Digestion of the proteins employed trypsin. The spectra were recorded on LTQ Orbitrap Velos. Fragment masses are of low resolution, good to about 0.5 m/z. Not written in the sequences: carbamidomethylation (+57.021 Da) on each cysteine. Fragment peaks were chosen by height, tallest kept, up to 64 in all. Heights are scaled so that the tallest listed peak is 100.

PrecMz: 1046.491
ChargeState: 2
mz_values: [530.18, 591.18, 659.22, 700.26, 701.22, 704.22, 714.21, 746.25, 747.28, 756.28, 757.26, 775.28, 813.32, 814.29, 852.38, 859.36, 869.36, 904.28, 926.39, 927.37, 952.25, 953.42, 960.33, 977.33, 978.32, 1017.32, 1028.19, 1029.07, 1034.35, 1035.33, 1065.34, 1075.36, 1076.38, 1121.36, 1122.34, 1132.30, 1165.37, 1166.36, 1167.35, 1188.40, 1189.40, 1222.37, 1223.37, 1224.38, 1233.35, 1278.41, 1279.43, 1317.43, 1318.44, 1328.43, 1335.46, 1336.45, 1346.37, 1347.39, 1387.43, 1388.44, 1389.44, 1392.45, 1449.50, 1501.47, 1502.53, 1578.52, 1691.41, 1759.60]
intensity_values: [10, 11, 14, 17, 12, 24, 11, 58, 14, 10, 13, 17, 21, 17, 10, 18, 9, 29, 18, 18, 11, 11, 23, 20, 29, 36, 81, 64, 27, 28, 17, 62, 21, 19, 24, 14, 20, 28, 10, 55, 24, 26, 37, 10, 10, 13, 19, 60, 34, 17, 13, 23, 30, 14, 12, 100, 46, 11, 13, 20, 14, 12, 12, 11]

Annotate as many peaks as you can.
1388.44 y12; 1075.36 y9; 1317.43 y11; 746.25 y6; 1188.40 y10; 1389.44 y12 iso1; 1017.32 b10; 1318.44 y11 iso1; 1346.37 b13; 904.28 b9; 704.22 b7; 1189.40 y10 iso1; 960.33 y8; 1076.38 y9 iso1; 1501.47 y13; 859.36 y7; 775.28 b8; 1328.43 b13-H2O; 1132.30 b11; 1502.53 y13 iso1; 747.28 y6 iso1; 659.22 y5; 1347.39 b13 iso1; 757.26 b8-H2O; 591.18 b6; 530.18 y4; 1233.35 b12

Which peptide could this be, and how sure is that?
1) AAFDDAIAELDTLSEESYK(+4), probable, 90%

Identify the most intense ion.
m/z 1388.44: y12, the last 12 residues (AELDTLSEESYK), charge 1+.

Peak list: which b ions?
b6, b7, b8, b9, b10, b11, b12 and b13.